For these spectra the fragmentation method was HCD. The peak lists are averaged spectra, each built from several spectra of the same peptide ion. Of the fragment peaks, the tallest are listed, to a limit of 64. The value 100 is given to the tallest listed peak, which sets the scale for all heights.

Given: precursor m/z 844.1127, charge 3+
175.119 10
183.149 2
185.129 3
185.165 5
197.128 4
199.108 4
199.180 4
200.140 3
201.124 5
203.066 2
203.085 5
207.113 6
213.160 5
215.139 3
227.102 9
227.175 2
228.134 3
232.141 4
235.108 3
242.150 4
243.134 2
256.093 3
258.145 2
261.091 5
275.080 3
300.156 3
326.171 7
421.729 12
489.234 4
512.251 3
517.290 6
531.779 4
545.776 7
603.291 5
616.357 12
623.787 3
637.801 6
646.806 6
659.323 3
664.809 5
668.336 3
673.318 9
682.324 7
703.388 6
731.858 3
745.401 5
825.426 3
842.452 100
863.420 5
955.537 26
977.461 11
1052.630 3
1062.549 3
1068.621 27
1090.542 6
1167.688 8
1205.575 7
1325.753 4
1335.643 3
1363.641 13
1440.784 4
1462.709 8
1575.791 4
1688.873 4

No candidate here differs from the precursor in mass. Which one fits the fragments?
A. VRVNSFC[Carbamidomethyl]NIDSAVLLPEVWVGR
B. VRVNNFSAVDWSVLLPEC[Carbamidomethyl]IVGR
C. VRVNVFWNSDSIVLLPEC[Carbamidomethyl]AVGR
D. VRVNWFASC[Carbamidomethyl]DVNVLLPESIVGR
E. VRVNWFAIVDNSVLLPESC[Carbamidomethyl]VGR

A, i.e. VRVNSFC[Carbamidomethyl]NIDSAVLLPEVWVGR. Counting the matched b and y ions gives 27 for A, 2 for B, 2 for C, 2 for D and 2 for E.

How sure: near certain, 99%
Peak assignments: {"y7": 842.452, "y9": 1068.621, "y8": 955.537, "b12": 1363.641, "y7^2": 421.729, "y5": 616.357, "b8": 977.461, "y1": 175.119, "b12-H2O^2": 673.318, "internal PE": 227.102, "y10": 1167.688, "b13": 1462.709, "b9^2": 545.776, "internal PEV": 326.171, "b12^2": 682.324, "b10": 1205.575, "y4": 517.290, "b6": 703.388, "b11-H2O^2": 637.801, "internal SF-CO": 207.113, "b9": 1090.542, "b11^2": 646.806, "y6": 745.401, "internal VL": 213.160, "b10^2": 603.291, "b7": 863.420, "internal VL-CO": 185.165, "internal PE-CO": 199.108, "y2": 232.141, "b8^2": 489.234, "y13": 1440.784, "b14": 1575.791, "internal LL-CO": 199.180, "y12": 1325.753, "b15": 1688.873, "a12": 1335.643, "internal NI": 228.134, "internal C[Carbamidomethyl]N": 275.080, "internal PEVW": 512.251, "internal PEVWVG": 668.336, "a9": 1062.549, "internal NI-CO": 200.140, "y7-NH3": 825.426, "internal SF": 235.108, "b13^2": 731.858, "internal LL": 227.175, "internal SAV": 258.145, "internal DS": 203.066}